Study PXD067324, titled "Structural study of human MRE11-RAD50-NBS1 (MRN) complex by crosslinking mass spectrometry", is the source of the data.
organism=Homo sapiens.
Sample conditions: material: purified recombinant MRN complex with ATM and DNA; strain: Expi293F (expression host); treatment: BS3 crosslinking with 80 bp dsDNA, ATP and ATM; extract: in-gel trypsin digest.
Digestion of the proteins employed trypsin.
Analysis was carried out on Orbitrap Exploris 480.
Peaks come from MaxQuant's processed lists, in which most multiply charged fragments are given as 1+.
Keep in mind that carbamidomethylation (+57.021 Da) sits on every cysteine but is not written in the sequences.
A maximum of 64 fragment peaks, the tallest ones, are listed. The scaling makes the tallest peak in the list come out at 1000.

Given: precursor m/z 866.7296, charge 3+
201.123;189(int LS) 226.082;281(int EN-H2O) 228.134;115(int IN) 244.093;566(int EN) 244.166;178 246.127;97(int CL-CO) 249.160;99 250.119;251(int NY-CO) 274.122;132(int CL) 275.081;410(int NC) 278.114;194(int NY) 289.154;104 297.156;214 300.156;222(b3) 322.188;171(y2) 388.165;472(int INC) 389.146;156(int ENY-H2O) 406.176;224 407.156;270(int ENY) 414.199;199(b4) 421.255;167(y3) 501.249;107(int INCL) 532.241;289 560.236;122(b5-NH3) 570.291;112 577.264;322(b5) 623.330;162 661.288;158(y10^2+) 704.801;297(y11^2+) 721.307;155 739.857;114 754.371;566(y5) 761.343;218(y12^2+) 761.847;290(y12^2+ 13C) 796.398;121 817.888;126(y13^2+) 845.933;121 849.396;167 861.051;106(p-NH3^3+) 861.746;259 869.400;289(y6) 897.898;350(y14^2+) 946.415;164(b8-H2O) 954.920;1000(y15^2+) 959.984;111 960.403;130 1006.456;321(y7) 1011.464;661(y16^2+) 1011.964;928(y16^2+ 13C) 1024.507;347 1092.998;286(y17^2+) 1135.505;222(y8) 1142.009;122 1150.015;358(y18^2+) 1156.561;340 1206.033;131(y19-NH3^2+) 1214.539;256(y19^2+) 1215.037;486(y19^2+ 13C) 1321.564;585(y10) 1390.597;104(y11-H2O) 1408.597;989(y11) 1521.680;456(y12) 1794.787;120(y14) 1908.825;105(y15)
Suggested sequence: AVENYINCLLSGEEHDM(+15.99)WVFR
P(correct): 0.50
Could also be: AVENYINCLLSGEEHDMW(+15.99)VFR 0.45
These differ only in where the modification sits.
Source protein: Serine-protein kinase ATM (ATM, Q13315) | Measured neutral mass: 2597.167 Da